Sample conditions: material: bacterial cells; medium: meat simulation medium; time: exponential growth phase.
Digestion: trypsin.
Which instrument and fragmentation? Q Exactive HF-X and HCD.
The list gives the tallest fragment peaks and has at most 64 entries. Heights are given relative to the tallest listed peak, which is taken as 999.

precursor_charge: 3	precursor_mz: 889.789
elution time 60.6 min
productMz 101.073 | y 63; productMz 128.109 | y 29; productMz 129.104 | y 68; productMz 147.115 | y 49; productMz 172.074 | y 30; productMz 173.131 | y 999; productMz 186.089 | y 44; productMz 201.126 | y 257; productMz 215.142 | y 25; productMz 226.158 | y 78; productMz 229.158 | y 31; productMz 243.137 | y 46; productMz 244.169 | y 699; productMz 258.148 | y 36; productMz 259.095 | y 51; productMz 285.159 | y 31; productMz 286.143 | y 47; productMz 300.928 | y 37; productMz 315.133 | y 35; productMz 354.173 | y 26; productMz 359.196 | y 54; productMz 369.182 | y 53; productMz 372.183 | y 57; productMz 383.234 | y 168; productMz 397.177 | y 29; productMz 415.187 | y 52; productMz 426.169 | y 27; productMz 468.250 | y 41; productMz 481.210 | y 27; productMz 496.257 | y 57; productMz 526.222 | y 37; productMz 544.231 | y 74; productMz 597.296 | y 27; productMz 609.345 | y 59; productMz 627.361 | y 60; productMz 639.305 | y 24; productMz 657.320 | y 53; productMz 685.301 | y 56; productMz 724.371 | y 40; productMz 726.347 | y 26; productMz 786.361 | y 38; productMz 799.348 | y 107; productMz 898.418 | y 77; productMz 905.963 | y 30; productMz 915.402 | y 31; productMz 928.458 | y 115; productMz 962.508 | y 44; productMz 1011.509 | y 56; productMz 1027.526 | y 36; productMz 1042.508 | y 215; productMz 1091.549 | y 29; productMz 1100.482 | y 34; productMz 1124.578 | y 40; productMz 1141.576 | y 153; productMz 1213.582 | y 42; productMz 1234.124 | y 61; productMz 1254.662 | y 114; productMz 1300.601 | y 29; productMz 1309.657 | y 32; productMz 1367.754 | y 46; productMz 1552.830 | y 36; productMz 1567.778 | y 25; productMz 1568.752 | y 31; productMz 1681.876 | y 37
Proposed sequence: TVN(deam)GLEEIEEGQLLVNGFDLHDPK (prob. 95%)
Modified residues: deamidation on N3 | Elemental formula: C117H183N29O42 | Monoisotopic mass: 2666.3075 Da | Residues whose order the peaks leave open: T1-V2, N3-L5, G11-Q12, G17-F18
Peak labels: 101.073 (imm(Q)), 129.104 (y1-H2O+), 147.115 (y1+), 172.074 (NG internal), 173.131 (a2+), 186.089 (GQ internal), 201.126 (b2+), 215.142 (LE-CO internal), 226.158 (y2-H2O+), 243.137 (LE internal), 244.169 (y2+), 259.095 (EE internal), 286.143 (N(deam)GL internal), 315.133 (EGQ internal), 354.173 (y6-NH3++), 359.196 (y3+), 372.183 (LEE internal), 415.187 (N(deam)GLE internal), 468.250 (b5-H2O+), 481.210 (DLHD internal), 496.257 (y4+), 597.296 (b6-H2O+), 609.345 (y5+), 724.371 (y6+), 905.963 (y16++), 928.458 (y8+), 962.508 (y17++), 1042.508 (y9+), 1091.549 (y19++), 1141.576 (y10+), 1234.124 (y22++), 1254.662 (y11+), 1300.601 (b12+), 1367.754 (y12+), 1552.830 (y14+), 1681.876 (y15+)